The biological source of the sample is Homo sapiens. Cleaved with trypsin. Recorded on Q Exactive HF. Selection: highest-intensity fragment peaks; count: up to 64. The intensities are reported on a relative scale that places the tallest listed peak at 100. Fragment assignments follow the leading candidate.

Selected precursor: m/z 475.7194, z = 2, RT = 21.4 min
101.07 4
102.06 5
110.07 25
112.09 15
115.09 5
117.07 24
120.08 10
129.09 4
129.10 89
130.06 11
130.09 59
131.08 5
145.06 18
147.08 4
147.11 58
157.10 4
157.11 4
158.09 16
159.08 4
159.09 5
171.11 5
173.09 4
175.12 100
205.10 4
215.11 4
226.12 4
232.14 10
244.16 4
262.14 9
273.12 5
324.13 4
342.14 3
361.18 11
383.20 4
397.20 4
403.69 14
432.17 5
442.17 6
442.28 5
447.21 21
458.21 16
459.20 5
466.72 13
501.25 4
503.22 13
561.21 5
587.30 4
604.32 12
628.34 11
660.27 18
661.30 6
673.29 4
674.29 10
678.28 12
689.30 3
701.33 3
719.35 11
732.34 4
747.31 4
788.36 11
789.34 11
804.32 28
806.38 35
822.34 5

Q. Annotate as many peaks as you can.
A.
- imm. R-NH3, 112.09
- a2, 117.07
- y1-H2O, 129.10
- y1-NH3, 130.09
- b2, 145.06
- y1, 147.11
- imm. W, 159.09
- y2, 262.14
- y6++, 403.69
- y7++, 447.21
- int(DRW), 458.21
- precursor-H2O++, 466.72
- b5, 503.22
- y4-NH3, 587.30
- y4, 604.32
- b6, 689.30
- y5-H2O, 701.33
- y5, 719.35
- y6-H2O, 788.36
- y6-NH3, 789.34
- b7, 804.32
- y6, 806.38

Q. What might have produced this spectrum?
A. GSSDRWDK, probability 99%

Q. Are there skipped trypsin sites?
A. 1, namely after R5.